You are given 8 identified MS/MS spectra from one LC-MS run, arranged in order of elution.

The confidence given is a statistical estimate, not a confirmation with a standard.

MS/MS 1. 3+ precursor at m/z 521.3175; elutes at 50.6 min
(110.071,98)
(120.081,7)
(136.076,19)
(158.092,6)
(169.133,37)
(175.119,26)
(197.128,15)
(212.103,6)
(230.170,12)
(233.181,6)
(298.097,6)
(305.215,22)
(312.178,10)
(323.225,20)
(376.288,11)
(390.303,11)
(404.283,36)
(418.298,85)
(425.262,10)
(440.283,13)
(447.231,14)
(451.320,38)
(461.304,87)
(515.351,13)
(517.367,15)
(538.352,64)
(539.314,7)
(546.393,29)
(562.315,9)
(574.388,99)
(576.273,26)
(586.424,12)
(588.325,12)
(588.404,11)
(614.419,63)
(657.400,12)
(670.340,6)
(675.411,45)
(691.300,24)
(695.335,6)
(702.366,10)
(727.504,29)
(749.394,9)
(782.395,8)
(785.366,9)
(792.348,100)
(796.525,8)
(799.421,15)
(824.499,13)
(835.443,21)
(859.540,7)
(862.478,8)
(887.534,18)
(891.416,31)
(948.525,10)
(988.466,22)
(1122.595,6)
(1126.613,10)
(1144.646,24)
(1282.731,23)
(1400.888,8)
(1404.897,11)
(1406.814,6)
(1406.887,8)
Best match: [+304.2071]-LPVLC[+57.0215]HSK[+304.2071]
Match confidence: very strong
Other contenders: none
What each peak is: 451.320 -> y1+; 538.352 -> y2+; 675.411 -> y3+; 835.443 -> y4+; 948.525 -> y5+; 1144.646 -> y7+; 418.298 -> b1+; 515.351 -> b2+; 614.419 -> b3+; 727.504 -> b4+; 887.534 -> b5+; 657.400 -> y3-H2O+; 390.303 -> a1+; 586.424 -> a3+; 859.540 -> a5+; 110.071 -> imm H; 305.215 -> tag ion

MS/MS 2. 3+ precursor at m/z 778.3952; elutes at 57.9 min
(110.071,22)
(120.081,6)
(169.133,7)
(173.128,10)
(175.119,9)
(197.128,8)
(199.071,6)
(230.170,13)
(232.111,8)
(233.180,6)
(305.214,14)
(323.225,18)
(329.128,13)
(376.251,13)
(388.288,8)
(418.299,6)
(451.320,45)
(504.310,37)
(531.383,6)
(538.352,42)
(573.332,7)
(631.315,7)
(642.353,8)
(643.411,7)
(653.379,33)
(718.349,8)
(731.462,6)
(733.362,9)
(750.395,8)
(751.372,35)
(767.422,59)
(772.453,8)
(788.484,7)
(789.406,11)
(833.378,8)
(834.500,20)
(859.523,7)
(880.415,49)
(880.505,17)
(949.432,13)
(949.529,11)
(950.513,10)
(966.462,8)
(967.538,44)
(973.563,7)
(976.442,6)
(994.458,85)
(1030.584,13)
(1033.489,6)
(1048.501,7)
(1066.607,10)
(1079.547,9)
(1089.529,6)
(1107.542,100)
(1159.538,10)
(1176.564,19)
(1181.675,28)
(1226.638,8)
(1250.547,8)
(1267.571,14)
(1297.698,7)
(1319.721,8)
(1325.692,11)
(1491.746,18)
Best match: [+304.2071]-AQSC[+57.0215]ENLC[+57.0215]VSLNDSK[+304.2071]
Match confidence: very strong
Other contenders: none
What each peak is: 451.320 -> y1+; 538.352 -> y2+; 653.379 -> y3+; 767.422 -> y4+; 880.505 -> y5+; 967.538 -> y6+; 1066.607 -> y7+; 1226.638 -> y8+; 376.251 -> b1+; 504.310 -> b2+; 751.372 -> b4+; 880.415 -> b5+; 994.458 -> b6+; 1107.542 -> b7+; 1267.571 -> b8+; 750.395 -> y4-NH3+; 949.529 -> y6-H2O+; 950.513 -> y6-NH3+; 573.332 -> b3-H2O+; 733.362 -> b4-H2O+; 976.442 -> b6-H2O+; 1089.529 -> b7-H2O+; 1250.547 -> b8-NH3+; 966.462 -> a6+; 1079.547 -> a7+; 305.214 -> tag ion

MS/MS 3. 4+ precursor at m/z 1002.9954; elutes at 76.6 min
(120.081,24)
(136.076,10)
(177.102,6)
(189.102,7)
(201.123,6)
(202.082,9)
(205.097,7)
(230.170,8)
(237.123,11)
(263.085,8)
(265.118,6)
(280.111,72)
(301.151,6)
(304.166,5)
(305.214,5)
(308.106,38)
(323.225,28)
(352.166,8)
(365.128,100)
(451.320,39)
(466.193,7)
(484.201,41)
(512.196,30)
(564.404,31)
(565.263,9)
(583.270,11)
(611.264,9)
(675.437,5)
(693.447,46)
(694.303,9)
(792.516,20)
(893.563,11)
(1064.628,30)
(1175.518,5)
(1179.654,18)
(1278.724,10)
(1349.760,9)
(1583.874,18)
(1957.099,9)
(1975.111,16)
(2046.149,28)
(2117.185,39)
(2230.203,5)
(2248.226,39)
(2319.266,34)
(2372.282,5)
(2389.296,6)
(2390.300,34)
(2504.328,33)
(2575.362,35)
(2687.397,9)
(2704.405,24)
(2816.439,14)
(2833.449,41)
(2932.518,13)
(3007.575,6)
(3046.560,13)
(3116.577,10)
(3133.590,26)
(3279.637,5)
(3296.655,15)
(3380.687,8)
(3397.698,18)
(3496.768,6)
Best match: [+304.2071]-C[+57.0215]FGFVTYSNVEEADAAMAASPHAVDGNTVELK[+304.2071]
Match confidence: strong
Other contenders: none
What each peak is: 451.320 -> y1+; 564.404 -> y2+; 693.447 -> y3+; 792.516 -> y4+; 893.563 -> y5+; 1064.628 -> y7+; 1179.654 -> y8+; 1278.724 -> y9+; 1349.760 -> y10+; 1583.874 -> y12+; 675.437 -> y3-H2O+; 301.151 -> int SNV; 304.166 -> int GFV; 352.166 -> int FGF; 466.193 -> int TYSN; 120.081 -> imm F; 136.076 -> imm Y; 305.214 -> tag ion

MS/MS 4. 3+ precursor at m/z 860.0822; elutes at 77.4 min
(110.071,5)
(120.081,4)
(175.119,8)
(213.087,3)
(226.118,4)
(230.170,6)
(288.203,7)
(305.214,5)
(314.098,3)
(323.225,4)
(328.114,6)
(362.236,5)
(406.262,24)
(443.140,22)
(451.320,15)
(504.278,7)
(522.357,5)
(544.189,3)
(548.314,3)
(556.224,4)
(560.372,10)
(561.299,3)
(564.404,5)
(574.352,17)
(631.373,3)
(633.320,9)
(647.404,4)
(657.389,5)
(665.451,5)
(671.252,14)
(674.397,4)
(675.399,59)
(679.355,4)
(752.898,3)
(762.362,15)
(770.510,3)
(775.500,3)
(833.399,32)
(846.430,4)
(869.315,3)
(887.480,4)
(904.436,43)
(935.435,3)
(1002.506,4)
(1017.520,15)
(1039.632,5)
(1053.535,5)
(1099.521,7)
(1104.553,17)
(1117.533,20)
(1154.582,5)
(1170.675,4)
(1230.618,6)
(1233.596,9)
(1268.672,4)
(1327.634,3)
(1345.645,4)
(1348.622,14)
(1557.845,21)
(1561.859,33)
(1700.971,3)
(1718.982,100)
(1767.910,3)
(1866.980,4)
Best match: [+304.2071]-TPATPDDDLDESLAAEESELR
Match confidence: very strong
Other contenders: none
What each peak is: 175.119 -> y1+; 288.203 -> y2+; 504.278 -> y4+; 633.320 -> y5+; 762.362 -> y6+; 833.399 -> y7+; 904.436 -> y8+; 1017.520 -> y9+; 1104.553 -> y10+; 1233.596 -> y11+; 1348.622 -> y12+; 406.262 -> b1+; 574.352 -> b3+; 675.399 -> b4+; 887.480 -> b6+; 1002.506 -> b7+; 1117.533 -> b8+; 1230.618 -> b9+; 1345.645 -> b10+; 657.389 -> b4-H2O+; 1099.521 -> b8-H2O+; 1327.634 -> b10-H2O+; 647.404 -> a4+; 213.087 -> int PD; 328.114 -> int PDD; 443.140 -> int PDDD; 556.224 -> int PDDDL; 671.252 -> int PDDDLD; 305.214 -> tag ion
Probable second peptide in the scan: [+304.2071]-GWMSSSLTLK[+304.2071] [z=2] - 451.320 -> y1+; 548.314 -> b2+; 564.404 -> y2+; 665.451 -> y3+; 679.355 -> b3+; 1039.632 -> y7+; 1053.535 -> b7+; 1154.582 -> b8+; 1170.675 -> y8+

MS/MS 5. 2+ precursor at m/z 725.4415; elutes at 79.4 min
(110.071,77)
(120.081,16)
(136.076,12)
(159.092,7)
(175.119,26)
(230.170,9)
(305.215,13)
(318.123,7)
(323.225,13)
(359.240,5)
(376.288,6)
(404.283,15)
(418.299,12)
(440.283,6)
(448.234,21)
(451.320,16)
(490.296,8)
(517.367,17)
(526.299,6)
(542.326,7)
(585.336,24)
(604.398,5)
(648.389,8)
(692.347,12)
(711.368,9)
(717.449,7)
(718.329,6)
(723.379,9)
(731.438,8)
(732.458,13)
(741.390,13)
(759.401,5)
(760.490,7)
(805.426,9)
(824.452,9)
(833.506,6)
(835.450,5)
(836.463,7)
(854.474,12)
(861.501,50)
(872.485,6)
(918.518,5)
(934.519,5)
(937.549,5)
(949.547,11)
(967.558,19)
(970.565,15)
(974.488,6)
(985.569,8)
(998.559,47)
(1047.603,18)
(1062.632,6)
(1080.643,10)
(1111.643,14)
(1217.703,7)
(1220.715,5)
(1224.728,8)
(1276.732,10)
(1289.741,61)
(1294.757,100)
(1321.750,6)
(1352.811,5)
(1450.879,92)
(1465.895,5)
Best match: [+304.2071]-VLVSGFPTGLR
Match confidence: strong
Other contenders: none
What each peak is: 175.119 -> y1+; 404.283 -> b1+; 517.367 -> b2+; 760.490 -> b5+; 526.299 -> y5-NH3+; 376.288 -> a1+; 120.081 -> imm F; 305.215 -> tag ion

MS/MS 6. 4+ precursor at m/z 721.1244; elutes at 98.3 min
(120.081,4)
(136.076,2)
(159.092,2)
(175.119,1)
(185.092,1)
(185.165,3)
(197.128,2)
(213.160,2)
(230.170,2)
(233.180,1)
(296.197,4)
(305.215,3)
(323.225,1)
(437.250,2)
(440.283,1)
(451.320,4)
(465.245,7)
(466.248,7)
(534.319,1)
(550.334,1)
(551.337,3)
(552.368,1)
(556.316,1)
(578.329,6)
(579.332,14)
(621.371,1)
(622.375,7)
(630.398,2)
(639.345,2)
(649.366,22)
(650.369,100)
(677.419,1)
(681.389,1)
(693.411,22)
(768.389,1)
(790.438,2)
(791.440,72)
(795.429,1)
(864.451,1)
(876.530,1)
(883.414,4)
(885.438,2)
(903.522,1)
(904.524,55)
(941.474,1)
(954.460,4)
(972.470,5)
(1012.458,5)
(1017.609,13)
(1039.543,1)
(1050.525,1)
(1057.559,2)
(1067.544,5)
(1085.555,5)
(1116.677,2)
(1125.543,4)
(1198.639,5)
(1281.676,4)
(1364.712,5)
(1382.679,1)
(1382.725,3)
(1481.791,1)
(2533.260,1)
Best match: [+304.2071]-HNVDDSLLTTVGSLLEDETYTVR
Match confidence: strong
Other contenders: none
What each peak is: 175.119 -> y1+; 639.345 -> y5+; 768.389 -> y6+; 883.414 -> y7+; 1012.458 -> y8+; 1125.543 -> y9+; 1382.679 -> y12+; 556.316 -> b2+; 885.438 -> b5+; 972.470 -> b6+; 1085.555 -> b7+; 1198.639 -> b8+; 1057.559 -> b17++; 954.460 -> b6-H2O+; 1067.544 -> b7-H2O+; 1281.676 -> b9-H2O+; 1382.725 -> b10-H2O+; 1481.791 -> b11-H2O+; 136.076 -> imm Y; 305.215 -> tag ion

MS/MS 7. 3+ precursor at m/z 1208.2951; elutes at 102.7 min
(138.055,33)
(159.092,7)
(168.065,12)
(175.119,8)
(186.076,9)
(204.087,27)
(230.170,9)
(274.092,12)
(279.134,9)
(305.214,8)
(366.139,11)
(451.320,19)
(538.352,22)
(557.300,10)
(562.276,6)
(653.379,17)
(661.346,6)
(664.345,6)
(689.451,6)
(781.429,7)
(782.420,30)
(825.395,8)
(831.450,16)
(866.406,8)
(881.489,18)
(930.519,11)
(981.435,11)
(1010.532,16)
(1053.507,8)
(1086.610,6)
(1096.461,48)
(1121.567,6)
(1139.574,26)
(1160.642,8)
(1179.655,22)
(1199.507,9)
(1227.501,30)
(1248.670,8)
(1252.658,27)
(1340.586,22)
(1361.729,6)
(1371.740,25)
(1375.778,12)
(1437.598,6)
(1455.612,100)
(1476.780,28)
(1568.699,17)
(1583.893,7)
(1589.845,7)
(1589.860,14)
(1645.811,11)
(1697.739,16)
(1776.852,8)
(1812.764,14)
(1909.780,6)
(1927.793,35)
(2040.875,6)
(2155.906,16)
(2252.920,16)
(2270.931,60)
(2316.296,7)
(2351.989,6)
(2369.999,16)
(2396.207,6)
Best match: [+304.2071]-SILATSSSQPVWLTAMNC[+57.0215]PTSGVVGLVNC[+57.0215]LR
Match confidence: strong
Other contenders: none
What each peak is: 175.119 -> y1+; 562.276 -> y4+; 661.346 -> y5+; 831.450 -> y7+; 930.519 -> y8+; 1086.610 -> y10+; 1371.740 -> y13+; 1645.811 -> y15+; 1776.852 -> y16+; 689.451 -> b4+; 1179.655 -> b9+; 1375.778 -> b11+; 159.092 -> imm W; 305.214 -> tag ion

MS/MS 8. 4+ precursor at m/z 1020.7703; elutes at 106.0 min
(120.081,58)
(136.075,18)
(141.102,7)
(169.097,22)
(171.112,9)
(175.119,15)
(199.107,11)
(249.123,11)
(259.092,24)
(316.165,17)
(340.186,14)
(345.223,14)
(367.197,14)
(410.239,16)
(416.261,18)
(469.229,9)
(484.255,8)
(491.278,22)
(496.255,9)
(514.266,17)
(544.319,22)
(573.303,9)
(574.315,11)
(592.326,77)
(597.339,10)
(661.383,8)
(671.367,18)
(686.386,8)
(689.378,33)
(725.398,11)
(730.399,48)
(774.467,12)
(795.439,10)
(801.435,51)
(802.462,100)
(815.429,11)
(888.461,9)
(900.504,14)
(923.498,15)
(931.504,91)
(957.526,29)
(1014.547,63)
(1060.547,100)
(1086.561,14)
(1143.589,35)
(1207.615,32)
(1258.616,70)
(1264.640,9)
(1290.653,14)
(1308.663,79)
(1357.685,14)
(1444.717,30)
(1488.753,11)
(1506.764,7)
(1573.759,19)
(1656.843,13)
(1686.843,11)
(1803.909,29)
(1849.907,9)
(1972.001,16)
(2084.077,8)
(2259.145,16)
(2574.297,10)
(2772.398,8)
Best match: [+304.2071]-ADTPIEEFTPTPAFPALQYLESVDEGGVAWQAGLR
Match confidence: very strong
Other contenders: none
What each peak is: 175.119 -> y1+; 345.223 -> y3+; 416.261 -> y4+; 544.319 -> y5+; 730.399 -> y6+; 801.435 -> y7+; 900.504 -> y8+; 957.526 -> y9+; 1014.547 -> y10+; 1143.589 -> y11+; 1258.616 -> y12+; 1357.685 -> y13+; 1444.717 -> y14+; 1573.759 -> y15+; 1686.843 -> y16+; 1849.907 -> y17+; 2259.145 -> y21+; 2574.297 -> y24+; 2772.398 -> y26+; 491.278 -> b2+; 592.326 -> b3+; 689.378 -> b4+; 802.462 -> b5+; 931.504 -> b6+; 1060.547 -> b7+; 1207.615 -> b8+; 1308.663 -> b9+; 1506.764 -> b11+; 574.315 -> b3-H2O+; 671.367 -> b4-H2O+; 1290.653 -> b9-H2O+; 1488.753 -> b11-H2O+; 1656.843 -> b13-H2O+; 1803.909 -> b14-H2O+; 1972.001 -> b16-H2O+; 661.383 -> a4+; 774.467 -> a5+; 141.102 -> int PA-CO; 169.097 -> int PA; 171.112 -> int VA; 199.107 -> int TP; 249.123 -> int FT; 259.092 -> int EE; 316.165 -> int PAF; 340.186 -> int PIE; 367.197 -> int PTPA; 410.239 -> int PALQ; 469.229 -> int PIEE; 484.255 -> int PAFPA; 514.266 -> int PTPAF; 573.303 -> int PALQY; 597.339 -> int PAFPAL; 686.386 -> int PALQYL; 120.081 -> imm F; 136.075 -> imm Y

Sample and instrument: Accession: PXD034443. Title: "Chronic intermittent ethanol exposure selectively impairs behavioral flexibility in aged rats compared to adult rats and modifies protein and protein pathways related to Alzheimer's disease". Taxonomy: Rattus norvegicus. Sample details: material: hippocampus; time: young adult (8 weeks old at start); tmt mix: ethanol gavage and water gavage rats; fraction: 21. Proteolysis was carried out with trypsin. The instrument was Q Exactive HF.